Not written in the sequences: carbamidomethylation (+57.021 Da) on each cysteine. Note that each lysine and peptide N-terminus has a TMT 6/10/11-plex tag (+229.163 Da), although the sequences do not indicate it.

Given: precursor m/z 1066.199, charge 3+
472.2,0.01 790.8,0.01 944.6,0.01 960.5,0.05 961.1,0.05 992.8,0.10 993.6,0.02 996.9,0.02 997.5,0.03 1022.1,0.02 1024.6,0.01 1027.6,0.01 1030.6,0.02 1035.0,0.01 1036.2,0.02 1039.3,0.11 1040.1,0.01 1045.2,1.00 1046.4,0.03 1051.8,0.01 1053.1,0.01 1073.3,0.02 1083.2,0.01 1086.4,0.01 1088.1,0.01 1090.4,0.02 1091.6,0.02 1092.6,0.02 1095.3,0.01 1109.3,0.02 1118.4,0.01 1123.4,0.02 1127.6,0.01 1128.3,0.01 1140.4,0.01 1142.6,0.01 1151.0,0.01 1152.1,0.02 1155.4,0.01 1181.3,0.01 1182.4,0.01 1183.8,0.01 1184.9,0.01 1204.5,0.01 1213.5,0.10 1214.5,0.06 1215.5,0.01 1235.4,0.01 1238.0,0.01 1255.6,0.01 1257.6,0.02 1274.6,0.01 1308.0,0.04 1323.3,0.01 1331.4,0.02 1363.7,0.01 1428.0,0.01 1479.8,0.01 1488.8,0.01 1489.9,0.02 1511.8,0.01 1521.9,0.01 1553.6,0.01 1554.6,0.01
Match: LENNMLM(+15.99)LPSVRPQDAGTYVCTATNR
Confidence in the match: 50%
Runners-up: LENNM(+15.99)LMLPSVRPQDAGTYVCTATNR 35%
The peaks do not settle the modification site.
Protein: Basement membrane-specific heparan sulfate proteoglycan core protein (HSPG2, P98160)
Protein positions: 3621-3646
Organism: Homo sapiens
Measured neutral mass: 3195.575 Da
Marked peaks for the first candidate: 992.8 -> b15^2+; 1213.5 -> y11; 1214.5 -> y11 isotope

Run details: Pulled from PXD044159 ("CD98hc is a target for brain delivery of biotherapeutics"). Species: Homo sapiens. Enzymatic digestion was performed using trypsin. The mass spectrometer used was Orbitrap Fusion, with CID as the fragmentation method. Fragments were measured at unit resolution, so match them within 0.5 m/z.